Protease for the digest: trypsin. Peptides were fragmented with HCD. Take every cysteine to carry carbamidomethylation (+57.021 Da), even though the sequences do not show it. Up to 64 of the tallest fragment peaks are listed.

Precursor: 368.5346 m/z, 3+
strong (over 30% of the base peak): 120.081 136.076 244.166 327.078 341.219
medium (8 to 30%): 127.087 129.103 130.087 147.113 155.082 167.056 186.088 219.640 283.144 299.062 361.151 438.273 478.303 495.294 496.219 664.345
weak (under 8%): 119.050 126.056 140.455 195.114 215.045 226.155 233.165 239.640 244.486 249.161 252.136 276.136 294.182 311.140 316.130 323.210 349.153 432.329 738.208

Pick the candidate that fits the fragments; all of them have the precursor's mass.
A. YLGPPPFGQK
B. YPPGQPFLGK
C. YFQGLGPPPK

C. b and y ions matched in the spectrum: 1 for A, 1 for B and 8 for C.

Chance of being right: 99%
Peak annotations: 341.219 = y3, 136.076 = immonium Y, 244.166 = y2, 120.081 = immonium F, 155.082 = GP internal, 495.294 = y5, 127.087 = GP-CO internal, 129.103 = y1-H2O, 283.144 = a2, 496.219 = b4, 219.640 = y4^2, 147.113 = y1, 186.088 = QG internal, 130.087 = y1-NH3, 438.273 = y4, 323.210 = y3-H2O, 276.136 = FQ internal, 195.114 = PP internal, 311.140 = b2, 226.155 = y2-H2O, 252.136 = GPP internal, 239.640 = y5-NH3^2